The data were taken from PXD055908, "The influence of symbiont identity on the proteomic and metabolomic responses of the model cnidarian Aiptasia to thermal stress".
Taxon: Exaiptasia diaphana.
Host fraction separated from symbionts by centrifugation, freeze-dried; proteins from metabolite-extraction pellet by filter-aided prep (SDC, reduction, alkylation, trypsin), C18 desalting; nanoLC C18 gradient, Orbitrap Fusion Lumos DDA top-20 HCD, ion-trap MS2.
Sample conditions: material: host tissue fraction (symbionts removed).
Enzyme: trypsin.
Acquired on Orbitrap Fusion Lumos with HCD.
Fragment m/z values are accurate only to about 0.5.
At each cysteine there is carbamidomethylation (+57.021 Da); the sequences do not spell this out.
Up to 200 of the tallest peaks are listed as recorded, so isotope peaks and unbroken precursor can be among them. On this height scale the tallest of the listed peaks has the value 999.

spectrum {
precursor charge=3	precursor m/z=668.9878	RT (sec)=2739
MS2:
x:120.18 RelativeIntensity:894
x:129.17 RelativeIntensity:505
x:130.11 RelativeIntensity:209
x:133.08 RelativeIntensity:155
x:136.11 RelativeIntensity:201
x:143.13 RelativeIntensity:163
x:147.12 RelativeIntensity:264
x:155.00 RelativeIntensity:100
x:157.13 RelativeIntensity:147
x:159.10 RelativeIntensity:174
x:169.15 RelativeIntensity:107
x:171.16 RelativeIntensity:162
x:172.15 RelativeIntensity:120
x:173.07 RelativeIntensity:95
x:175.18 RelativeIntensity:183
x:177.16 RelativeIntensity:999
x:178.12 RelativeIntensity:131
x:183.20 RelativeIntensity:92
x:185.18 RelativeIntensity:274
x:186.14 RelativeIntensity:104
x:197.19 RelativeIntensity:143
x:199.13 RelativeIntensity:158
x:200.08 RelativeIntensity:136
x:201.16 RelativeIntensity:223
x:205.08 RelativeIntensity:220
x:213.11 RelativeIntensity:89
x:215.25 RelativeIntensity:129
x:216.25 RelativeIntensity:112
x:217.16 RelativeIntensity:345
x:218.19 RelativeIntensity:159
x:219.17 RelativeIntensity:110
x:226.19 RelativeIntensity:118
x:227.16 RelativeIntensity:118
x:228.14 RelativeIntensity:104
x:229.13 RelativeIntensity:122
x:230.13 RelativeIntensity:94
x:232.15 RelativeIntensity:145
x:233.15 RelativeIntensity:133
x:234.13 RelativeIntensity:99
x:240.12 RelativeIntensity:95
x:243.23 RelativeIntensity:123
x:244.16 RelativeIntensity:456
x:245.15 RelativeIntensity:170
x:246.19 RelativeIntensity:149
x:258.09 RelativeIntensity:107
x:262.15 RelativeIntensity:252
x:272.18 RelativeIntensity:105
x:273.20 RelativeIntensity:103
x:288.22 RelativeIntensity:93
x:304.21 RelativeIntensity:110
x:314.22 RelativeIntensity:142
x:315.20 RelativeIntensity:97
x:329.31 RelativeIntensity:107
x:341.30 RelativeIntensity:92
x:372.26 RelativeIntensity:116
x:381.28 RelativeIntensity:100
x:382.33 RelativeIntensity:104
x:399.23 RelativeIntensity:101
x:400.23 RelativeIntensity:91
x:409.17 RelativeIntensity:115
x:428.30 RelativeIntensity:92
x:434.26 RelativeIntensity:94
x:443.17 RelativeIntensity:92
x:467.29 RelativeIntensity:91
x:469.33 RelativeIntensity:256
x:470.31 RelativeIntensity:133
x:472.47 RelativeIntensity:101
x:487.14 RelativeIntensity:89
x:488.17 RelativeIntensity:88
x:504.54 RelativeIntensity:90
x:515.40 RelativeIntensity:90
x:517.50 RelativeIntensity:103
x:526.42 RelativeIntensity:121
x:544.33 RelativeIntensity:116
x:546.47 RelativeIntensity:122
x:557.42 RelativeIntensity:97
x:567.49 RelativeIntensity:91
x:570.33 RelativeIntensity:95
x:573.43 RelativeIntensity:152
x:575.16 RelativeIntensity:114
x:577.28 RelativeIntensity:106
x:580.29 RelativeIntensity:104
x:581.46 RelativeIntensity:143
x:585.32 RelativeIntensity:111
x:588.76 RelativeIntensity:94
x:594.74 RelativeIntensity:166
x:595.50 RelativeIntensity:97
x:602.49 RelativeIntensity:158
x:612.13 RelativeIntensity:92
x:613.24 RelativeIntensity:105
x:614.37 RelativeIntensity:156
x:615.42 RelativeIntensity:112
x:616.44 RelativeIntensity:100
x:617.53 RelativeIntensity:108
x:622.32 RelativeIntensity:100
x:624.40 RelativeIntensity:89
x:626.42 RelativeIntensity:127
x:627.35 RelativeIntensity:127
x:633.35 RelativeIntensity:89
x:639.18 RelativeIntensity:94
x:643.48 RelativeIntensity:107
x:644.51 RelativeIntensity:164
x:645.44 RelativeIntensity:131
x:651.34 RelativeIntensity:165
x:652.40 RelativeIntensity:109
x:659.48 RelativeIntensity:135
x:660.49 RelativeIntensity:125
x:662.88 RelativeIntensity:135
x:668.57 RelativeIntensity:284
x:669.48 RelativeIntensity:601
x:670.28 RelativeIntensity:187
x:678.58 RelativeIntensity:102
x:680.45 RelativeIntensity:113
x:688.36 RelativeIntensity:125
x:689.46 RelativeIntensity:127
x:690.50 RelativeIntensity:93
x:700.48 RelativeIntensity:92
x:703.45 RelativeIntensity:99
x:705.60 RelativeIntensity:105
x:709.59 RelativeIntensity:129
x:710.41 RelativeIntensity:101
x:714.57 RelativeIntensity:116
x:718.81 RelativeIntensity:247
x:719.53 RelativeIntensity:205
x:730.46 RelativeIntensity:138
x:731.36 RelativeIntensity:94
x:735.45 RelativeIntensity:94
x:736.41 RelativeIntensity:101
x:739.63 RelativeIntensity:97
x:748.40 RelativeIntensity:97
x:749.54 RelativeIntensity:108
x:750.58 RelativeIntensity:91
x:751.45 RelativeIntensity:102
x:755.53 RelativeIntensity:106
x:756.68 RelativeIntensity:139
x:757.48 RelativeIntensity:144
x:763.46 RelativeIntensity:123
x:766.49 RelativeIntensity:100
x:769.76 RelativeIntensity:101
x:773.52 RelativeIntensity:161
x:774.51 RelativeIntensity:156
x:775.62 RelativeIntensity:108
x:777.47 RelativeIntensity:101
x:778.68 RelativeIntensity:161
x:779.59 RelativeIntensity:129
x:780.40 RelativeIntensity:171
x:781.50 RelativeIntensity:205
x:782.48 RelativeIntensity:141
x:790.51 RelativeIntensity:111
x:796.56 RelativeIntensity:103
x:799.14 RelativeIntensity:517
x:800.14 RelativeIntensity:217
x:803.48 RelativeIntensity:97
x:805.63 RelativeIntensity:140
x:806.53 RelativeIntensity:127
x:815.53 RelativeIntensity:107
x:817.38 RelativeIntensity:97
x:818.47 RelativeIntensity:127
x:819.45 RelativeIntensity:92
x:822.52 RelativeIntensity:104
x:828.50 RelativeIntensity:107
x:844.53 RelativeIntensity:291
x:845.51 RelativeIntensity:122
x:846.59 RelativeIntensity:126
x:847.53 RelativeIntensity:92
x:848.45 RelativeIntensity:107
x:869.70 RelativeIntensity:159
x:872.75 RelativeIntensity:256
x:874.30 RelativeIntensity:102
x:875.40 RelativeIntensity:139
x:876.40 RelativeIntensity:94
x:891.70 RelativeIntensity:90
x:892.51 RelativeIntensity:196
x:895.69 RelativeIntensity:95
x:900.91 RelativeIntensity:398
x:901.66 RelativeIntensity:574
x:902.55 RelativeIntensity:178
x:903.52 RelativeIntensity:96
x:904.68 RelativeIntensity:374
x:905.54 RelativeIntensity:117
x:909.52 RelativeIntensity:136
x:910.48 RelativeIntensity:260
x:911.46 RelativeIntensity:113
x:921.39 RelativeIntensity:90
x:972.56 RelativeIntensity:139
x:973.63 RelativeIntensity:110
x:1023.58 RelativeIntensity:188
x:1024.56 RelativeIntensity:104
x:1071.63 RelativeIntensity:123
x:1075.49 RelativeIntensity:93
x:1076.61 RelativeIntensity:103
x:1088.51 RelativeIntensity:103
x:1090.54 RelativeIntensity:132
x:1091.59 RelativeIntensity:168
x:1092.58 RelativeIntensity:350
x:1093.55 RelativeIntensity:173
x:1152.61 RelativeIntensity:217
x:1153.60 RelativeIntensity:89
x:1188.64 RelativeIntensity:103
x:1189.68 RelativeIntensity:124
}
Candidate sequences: {"GFGFCTFTDKAEAQQAVK": "99%"}
Molecular formula: C89H133N23O28S | Theoretical neutral mass: 2003.9411 Da | Intensity explained: 20% | Cleavages seen: 10 of 17 | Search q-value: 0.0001 | Protein match: RRM domain-containing protein (A0A913Y457) | Residues: 195-212 | Precursor neutral mass: 2003.942 Da | Residues the ladder does not order: G1-F2, C5-F7, T8-D9, Q14-V17
Annotation:
| m/z | ion |
|---|---|
| 177.16 | a2 |
| 120.18 | immonium F |
| 799.14 | y14++ |
| 129.17 | y1-H2O |
| 244.16 | b3-H2O |
| 900.91 | y16++ |
| 844.53 | y8 |
| 147.12 | y1 |
| 262.15 | b3 |
| 205.08 | b2 |
| 644.51 | y6 |
| 773.52 | y7 |
| 573.43 | y5 |
| 581.46 | b10++ |
| 972.56 | y9 |
| 845.51 | y8 isotope |
| 409.17 | b4 |
| 973.63 | y9 isotope |
| 1188.64 | y11 |
| 817.38 | b7 |